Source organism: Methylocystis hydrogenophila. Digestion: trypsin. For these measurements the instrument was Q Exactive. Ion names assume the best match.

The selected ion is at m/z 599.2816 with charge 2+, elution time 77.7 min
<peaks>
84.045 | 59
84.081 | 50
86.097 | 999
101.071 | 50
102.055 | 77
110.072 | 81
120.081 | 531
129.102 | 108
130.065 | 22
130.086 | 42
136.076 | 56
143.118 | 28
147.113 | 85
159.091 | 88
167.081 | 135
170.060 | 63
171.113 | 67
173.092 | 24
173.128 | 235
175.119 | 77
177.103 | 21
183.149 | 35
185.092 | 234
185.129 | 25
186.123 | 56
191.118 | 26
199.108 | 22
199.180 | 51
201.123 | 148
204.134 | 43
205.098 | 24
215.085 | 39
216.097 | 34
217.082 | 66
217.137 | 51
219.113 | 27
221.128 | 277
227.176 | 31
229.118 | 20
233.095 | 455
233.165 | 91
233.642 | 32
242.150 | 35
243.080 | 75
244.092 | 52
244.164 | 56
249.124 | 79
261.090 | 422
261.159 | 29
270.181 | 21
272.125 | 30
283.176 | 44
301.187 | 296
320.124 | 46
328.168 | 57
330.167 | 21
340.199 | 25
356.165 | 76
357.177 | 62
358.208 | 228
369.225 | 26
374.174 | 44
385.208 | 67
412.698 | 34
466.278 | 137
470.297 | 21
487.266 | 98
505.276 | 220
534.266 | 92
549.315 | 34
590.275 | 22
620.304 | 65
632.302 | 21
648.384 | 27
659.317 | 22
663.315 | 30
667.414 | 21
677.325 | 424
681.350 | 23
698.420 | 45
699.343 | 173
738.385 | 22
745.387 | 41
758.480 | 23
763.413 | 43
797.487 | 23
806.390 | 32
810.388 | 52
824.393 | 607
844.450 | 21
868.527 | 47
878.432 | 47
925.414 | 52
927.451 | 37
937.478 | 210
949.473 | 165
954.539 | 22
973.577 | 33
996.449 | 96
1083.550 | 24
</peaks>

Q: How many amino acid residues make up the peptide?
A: 11 residues.

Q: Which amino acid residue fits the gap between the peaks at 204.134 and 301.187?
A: A gap of 97.053 fits proline (P), residue mass 97.053.

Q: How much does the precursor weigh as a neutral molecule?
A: Result 1196.549 Da; calc: (m/z − 1.00728) × 2.

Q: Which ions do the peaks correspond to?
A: 84.045 imm E-H2O, 84.081 imm K-NH3, 86.097 imm L/I, 102.055 a1, 120.081 imm F, 129.102 y1-H2O, 130.086 y1-NH3, 147.113 y1, 177.103 internal-FG-CO, 186.123 y2-H2O, 204.134 y2, 205.098 internal-FG, 233.095 a2, 233.165 internal-IF-CO, 243.080 b2-H2O, 261.090 b2, 261.159 internal-IF, 283.176 y3-H2O, 301.187 y3, 320.124 internal-FGD, 340.199 y4-H2O, 356.165 b3-H2O, 358.208 y4, 374.174 b3, 412.698 y8++, 505.276 y5, 590.275 p-H2O++, 620.304 y6, 659.317 y7-H2O, 677.325 y7, 806.390 y8-H2O, 824.393 y8, 937.478 y9

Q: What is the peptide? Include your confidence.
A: EMIFGDFGPGK
Conf.: 99%
Alternative assignments: none found
Probable second peptide in the scan: TFADDVINFR/2 at m/z 599.30, with 175.119 y1, 249.124 b2, 549.315 y4, 648.384 y5, 763.413 y6, 878.432 y7, 949.473 y8